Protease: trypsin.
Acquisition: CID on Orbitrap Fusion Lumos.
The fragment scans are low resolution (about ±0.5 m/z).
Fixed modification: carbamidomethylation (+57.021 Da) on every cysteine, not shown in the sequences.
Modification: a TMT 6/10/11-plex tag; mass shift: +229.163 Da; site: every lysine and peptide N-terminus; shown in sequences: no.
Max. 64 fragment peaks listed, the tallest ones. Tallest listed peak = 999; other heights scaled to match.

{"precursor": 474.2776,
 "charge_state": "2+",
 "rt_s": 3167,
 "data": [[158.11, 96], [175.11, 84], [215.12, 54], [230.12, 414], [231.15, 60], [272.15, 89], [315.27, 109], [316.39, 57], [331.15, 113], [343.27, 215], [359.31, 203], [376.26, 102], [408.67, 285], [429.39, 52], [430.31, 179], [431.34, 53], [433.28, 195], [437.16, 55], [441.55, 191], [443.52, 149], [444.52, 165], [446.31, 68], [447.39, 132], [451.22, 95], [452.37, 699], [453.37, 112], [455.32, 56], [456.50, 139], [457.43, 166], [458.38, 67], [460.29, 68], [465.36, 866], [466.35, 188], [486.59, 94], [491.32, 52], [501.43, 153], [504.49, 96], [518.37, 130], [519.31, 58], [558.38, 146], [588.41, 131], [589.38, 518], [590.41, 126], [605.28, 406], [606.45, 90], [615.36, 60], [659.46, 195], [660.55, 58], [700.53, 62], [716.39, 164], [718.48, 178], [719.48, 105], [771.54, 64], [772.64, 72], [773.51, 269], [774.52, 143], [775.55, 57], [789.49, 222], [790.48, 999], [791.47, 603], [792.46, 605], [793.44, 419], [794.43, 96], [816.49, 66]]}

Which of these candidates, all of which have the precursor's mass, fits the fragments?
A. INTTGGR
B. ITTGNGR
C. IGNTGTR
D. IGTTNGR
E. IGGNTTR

Option A, INTTGGR.

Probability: 99%
Fragment matches:
158.11: y1-NH3
175.11: y1
215.12: y2-NH3
272.15: y3-NH3
315.27: a1
343.27: b1
429.39: a2
457.43: b2
458.38: b2 isotope
465.36: p-H2O^2
491.32: y5
558.38: b3
605.28: y6
606.45: y6 isotope
659.46: b4
660.55: b4 isotope
716.39: b5
773.51: b6
774.52: b6 isotope